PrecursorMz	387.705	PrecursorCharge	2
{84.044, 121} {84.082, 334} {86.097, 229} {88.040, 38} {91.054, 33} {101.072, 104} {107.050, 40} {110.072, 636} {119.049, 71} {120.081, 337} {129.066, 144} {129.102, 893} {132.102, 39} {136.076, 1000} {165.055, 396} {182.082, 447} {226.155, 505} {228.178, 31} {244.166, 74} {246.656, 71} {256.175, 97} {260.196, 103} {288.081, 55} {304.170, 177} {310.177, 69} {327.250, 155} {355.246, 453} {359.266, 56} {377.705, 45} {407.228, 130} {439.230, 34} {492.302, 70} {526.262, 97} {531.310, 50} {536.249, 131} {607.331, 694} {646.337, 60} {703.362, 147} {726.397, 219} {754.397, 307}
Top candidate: AGDGDVKL
P(correct): 90%
Not ruled out: -
Elemental formula: C32H55N9O13 | Matched intensity: 15% | Bonds covered: 6 of 7 | Source protein: Membrane-associated progesterone receptor component 2 (PGRMC2, O15173) | Location: 3-10 | Precursor neutral mass: 773.395 Da | Order not shown by the fragments: G4-D5
Assignments: 84.082 = imm. K-NH3, 86.097 = imm. L/I, 88.040 = imm. D, 101.072 = a2, 129.066 = b2, 132.102 = y1, 260.196 = y2, 359.266 = y3, 531.310 = y5, 646.337 = y6, 703.362 = y7
Apparently also in the isolation window: RVVHDFPKY, 3+, precursor 387.55. Ions: 182.082 = y1, 256.175 = b2, 310.177 = y2, 355.246 = b3, 407.228 = y3, 492.302 = b4, 607.331 = b5, 754.397 = b6

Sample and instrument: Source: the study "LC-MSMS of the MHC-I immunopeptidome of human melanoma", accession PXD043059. Sample organism: Homo sapiens. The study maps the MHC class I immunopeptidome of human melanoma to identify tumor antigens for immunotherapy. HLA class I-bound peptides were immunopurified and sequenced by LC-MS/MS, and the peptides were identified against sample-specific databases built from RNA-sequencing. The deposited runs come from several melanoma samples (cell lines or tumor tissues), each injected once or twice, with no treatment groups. Experimental condition: extract: MHC class I immunoprecipitated peptides. Enzyme field: none; sample not digested. Instrument for these spectra: orbitrap.